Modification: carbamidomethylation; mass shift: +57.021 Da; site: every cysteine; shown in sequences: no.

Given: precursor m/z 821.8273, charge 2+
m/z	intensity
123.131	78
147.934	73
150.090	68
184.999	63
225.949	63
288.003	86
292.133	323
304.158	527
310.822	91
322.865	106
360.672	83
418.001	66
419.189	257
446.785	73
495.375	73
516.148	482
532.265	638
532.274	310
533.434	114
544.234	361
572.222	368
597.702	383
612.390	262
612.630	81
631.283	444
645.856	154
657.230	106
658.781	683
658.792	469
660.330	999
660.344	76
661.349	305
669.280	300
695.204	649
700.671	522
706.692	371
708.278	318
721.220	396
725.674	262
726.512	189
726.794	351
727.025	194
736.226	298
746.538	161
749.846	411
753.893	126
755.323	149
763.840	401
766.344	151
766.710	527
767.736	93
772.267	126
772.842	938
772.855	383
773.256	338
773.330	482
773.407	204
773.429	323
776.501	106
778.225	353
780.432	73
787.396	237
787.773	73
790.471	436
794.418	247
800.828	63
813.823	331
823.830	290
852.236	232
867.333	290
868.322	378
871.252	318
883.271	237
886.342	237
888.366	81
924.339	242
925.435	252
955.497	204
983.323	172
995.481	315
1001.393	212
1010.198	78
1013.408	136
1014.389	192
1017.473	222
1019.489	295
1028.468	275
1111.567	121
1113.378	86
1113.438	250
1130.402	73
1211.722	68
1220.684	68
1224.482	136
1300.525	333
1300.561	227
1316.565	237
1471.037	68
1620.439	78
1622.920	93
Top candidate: DLDS[Phospho]DDELQIDER 0.99
Modifications: phosphorylation on S4 | Formula: C62H100N17O33P | Monoisotopic mass: 1641.6407 Da | Bond coverage: 6 of 12 | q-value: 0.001 | Protein: Histone lysine demethylase PHF8 (PHF8, Q9UPP1) | Location: 648-660 | Species: Homo sapiens | Neutral mass: 1641.640 Da
Fragment annotation: y2 at 304.158 | y3 at 419.189 | y4 at 532.274 | y11-H3PO4(2+) at 658.781 | y5 at 660.330 | y12-H2O(2+) at 755.323 | b7-H3PO4 at 772.267 | parent-H3PO4(2+) at 772.842 | y6 at 773.407 | b7-H2O at 852.236 | b8 at 983.323 | b9-H3PO4 at 1013.408 | y8 at 1017.473 | b10 at 1224.482 | y11-H3PO4 at 1316.565

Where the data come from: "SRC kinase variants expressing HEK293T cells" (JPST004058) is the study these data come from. The analysed material came from Homo sapiens. Sample details: strain: HEK293T; material: cell lysate; extract: TiO2 phosphopeptide enrichment. Proteins were digested with trypsin.